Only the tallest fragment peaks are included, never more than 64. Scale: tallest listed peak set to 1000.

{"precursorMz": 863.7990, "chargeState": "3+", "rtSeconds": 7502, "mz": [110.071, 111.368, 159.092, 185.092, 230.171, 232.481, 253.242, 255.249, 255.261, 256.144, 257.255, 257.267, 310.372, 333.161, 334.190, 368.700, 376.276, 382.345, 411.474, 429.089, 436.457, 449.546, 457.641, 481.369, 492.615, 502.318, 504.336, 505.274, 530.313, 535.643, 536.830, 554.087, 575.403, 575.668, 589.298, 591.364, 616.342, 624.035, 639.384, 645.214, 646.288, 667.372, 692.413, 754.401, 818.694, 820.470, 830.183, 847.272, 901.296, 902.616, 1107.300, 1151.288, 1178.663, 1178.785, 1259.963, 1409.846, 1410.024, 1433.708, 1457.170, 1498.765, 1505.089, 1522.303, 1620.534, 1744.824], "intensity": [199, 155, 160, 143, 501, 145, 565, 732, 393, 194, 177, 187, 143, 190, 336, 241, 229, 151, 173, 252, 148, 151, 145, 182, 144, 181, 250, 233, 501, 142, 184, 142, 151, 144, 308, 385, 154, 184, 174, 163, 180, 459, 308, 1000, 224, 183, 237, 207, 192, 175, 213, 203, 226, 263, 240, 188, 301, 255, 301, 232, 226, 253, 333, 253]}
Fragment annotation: 376.28 (y1 +K[TMT6plex]); 504.34 (y2 +Q); 591.36 (y3 +S); 692.41 (y4 +T); 820.47 (y5 +Q); 530.31 (b4); 667.37 (b5 +H); 334.19 (b5^2); 754.40 (b6 +S); 368.70 (b6-H2O^2); 589.30 (b10-H2O^2); 502.32 (a4); 110.07 (imm. H); 159.09 (imm. W); 230.17 (intact tag)
Possible peptides:
- [TMT6plex]-GATAHSPWTGVSQFLQTSQK[TMT6plex] (90%)
Chemical formula: C110[13C]8H183N29[15N]2O34
Precursor mass error: -0.0 ppm
Backbone bonds with an ion: 8 of 19
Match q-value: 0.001
Precursor neutral mass: 2588.375 Da
Order taken from the database: G1-A4, P7-L15

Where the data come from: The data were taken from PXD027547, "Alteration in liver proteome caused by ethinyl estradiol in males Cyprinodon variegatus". Sample from Cyprinodon variegatus. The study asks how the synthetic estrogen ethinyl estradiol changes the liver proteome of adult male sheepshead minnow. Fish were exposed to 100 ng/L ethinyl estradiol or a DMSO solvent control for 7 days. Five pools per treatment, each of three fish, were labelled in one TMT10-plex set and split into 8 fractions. Conditions of this sample: run type: fraction series; material: liver; sex: male; TMT mix: 5 ethinyl estradiol 100 ng/L pools and 5 solvent control (DMSO) pools; time: 7 days exposure. The digest was prepared with trypsin. The measurements were made on LTQ Orbitrap Elite.